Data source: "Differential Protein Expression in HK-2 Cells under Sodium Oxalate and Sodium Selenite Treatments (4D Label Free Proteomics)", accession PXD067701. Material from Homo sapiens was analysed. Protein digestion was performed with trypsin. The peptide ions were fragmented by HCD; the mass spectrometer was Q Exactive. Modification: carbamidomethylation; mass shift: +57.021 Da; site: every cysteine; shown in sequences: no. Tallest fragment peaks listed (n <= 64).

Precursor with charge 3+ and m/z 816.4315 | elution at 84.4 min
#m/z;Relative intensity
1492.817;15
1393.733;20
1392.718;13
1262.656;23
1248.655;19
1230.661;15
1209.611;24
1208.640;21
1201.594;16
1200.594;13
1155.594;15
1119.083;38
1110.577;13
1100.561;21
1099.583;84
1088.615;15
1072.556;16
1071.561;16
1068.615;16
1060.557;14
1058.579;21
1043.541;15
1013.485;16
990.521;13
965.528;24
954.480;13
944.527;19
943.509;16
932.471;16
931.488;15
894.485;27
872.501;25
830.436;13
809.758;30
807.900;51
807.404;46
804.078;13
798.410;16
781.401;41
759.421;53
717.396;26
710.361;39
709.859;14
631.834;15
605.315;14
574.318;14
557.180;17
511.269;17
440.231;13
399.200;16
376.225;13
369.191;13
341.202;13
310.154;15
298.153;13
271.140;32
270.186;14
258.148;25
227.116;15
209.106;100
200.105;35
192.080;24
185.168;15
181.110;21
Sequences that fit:
#1 GAAAQGQTQTVAAQAQALAAQAAAAAH, firm, 99%
Theoretical neutral mass: 2446.2313 Da; Precursor mass error: +16.9 ppm; Matched intensity: 29%; Cleavages seen: 14 of 26; Protein: Phosphatidylinositol 4-kinase type 2-alpha (PI4K2A, Q9BTU6); Neutral mass: 2446.273 Da
Ions assigned: y2 227.12 | y3 298.15 | y4 369.19 | y5 440.23 | y6 511.27 | y8 710.36 | y9 781.40 | y10 894.49 | y11 965.53 | b3 200.11 | b4 271.14 | b5 399.20 | b11 1013.49 | b13 1155.59 | y2-H2O 209.11